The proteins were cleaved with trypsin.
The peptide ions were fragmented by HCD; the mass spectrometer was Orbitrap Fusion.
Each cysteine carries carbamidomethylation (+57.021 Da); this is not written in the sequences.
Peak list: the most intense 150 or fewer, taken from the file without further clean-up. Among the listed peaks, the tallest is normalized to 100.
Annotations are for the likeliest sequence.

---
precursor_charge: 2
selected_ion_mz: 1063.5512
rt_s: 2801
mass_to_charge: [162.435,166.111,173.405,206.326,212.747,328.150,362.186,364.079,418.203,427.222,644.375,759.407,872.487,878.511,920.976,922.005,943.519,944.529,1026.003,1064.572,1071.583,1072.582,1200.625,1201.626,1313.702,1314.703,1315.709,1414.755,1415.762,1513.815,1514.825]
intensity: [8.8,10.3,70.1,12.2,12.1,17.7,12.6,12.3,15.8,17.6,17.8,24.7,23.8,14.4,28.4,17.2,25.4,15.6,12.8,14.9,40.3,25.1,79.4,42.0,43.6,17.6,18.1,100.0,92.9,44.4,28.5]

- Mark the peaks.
  328.150 is int. EPT, 418.203 is y3, 427.222 is int. VEPT, 644.375 is y5, 759.407 is y6, 872.487 is y7, 920.976 is y16²⁺, 943.519 is y8, 944.529 is y8 iso1, 1071.583 is y9, 1072.582 is y9 iso1, 1200.625 is y10, 1201.626 is y10 iso1, 1313.702 is y11, 1314.703 is y11 iso1, 1315.709 is y11 iso2, 1414.755 is y12, 1415.762 is y12 iso1, 1513.815 is y13, 1514.825 is y13 iso1

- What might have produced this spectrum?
  GVEPTEVTLEQALDLLNER (confident, 99%)

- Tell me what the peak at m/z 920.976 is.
  At m/z 920.976 the ion is y16²⁺, which denotes the last 16 residues (PTEVTLEQALDLLNER), charge 2+.

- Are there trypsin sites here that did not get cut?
  None were missed.

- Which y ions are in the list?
  y3, y5, y6, y7, y8, y9, y10, y11, y12, y13 and y16.